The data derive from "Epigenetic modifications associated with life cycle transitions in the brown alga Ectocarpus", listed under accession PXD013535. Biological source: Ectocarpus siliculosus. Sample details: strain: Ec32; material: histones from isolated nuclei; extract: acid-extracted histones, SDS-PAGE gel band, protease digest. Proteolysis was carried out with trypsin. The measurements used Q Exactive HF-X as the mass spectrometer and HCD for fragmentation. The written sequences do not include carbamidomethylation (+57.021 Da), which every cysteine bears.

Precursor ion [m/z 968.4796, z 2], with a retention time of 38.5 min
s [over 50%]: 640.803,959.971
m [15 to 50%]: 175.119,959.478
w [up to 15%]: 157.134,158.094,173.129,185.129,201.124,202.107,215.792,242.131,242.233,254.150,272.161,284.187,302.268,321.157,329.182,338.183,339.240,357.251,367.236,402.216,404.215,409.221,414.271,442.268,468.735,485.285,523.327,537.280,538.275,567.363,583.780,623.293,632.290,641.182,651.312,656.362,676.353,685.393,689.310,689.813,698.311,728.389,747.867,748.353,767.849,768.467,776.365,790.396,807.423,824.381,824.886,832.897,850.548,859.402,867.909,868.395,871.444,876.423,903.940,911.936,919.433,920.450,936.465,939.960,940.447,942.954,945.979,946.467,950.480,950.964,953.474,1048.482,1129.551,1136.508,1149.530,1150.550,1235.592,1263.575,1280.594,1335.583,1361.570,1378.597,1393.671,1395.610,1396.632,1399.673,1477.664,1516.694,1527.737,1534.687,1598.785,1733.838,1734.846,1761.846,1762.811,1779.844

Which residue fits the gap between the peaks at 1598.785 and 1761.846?
That is a gap of 163.061, so it matches tyrosine (Y) (residue mass 163.063).

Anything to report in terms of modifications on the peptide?
No modifications to list.

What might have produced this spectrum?
1) LASIGVDNTEENRQAYR | 99%

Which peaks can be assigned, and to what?
y1 at 175.119, y2 at 338.183, y3 at 409.221, y4 at 537.280, y6 at 807.423, y7 at 936.465, y9²⁺ at 583.780, y10 at 1280.594, y10²⁺ at 640.803, y11 at 1395.610, y11²⁺ at 698.311, y13²⁺ at 776.365, y14²⁺ at 832.897, y15²⁺ at 876.423, y16²⁺ at 911.936, b2 at 185.129, b3 at 272.161, b5 at 442.268, b7 at 656.362, b9 at 871.444, b11 at 1129.551, b13 at 1399.673, b14 at 1527.737, b15 at 1598.785, b16 at 1761.846, y1-NH3 at 158.094, y2-NH3 at 321.157, y5-NH3 at 676.353, y6-NH3 at 790.396, y7-NH3 at 919.433, y8-NH3 at 1048.482, y9-NH3 at 1149.530, y10-NH3 at 1263.575, y10-NH3²⁺ at 632.290, y11-NH3 at 1378.597, y11-H2O²⁺ at 689.310, y11-NH3²⁺ at 689.813, y12-NH3 at 1477.664, y13-NH3 at 1534.687, y13-NH3²⁺ at 767.849, y14-NH3²⁺ at 824.381, y15-H2O at 1733.838, y15-NH3²⁺ at 867.909, b3-H2O at 254.150, b4-H2O at 367.236, b6-H2O at 523.327, a2 at 157.134, a5 at 414.271, prec-H2O²⁺ at 959.478, prec-NH3²⁺ at 959.971, internal SI-CO at 173.129, internal SI at 201.124, internal ASIG at 329.182, y14-NH3²⁺ M+1 at 824.886, y15-H2O M+1 at 1734.846

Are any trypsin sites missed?
1 in total, after R13.